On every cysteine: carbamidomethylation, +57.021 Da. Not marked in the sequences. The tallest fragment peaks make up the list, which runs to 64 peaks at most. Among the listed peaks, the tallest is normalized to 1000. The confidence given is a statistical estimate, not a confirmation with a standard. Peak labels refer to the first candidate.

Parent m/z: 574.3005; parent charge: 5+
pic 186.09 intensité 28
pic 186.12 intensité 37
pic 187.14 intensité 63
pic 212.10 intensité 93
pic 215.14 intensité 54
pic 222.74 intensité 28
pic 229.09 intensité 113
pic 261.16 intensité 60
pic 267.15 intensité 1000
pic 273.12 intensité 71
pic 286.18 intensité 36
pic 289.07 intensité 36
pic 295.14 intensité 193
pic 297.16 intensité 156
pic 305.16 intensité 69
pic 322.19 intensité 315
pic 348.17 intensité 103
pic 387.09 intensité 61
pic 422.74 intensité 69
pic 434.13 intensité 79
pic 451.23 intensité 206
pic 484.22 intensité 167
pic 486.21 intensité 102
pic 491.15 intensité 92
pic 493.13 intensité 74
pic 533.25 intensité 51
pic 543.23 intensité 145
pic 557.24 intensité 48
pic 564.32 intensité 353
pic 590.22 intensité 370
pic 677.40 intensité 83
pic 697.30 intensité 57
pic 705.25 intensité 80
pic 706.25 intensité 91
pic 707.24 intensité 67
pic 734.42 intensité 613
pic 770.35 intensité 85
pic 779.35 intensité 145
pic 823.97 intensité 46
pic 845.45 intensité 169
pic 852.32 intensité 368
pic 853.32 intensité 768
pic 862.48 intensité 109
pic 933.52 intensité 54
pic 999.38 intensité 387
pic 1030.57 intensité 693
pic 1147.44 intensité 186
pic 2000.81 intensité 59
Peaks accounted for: 322.19 y2 +FR, 451.23 y3 +E, 564.32 y4 +I, 677.40 y5 +L, 734.42 y6 +G, 862.48 y7 +Q, 933.52 y8 +A, 1030.57 y9 +P, 229.09 b4, 305.16 y2-NH3, 845.45 y7-NH3, 422.74 y7-H2O^2, 486.21 b7-H2O, 543.23 b8-H2O, 697.30 b10-H2O, 186.09 internal-GAG, 212.10 internal-GPG, 286.18 internal-TIA, 297.16 internal-PAQ
Suggested sequence: GGGGFGAGPGPGGLQSGQTIALPAQGLIEFR (good, 90%)
Modified residues: none | Theoretical neutral mass: 2866.4726 Da | Cleavages seen: 9 of 30 | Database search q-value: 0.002 | Source protein: Transcriptional regulator protein Pur-beta (PURB, Q96QR8) | Protein positions: 153-183 | Measured neutral mass: 2866.466 Da

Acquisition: The sample was taken from Homo sapiens. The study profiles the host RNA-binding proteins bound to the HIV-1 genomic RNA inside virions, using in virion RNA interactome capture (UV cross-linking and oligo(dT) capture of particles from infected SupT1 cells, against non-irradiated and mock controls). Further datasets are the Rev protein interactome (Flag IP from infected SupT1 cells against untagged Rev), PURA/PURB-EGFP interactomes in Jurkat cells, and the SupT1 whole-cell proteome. The sample: strain: Jurkat Flp-In T-REx; material: GFP-trap immunoprecipitate from cell lysate. enzyme=trypsin. Instrument used: Q Exactive. These are deconvoluted peaks, so an ion of higher charge, the precursor included, can appear at its 1+ m/z.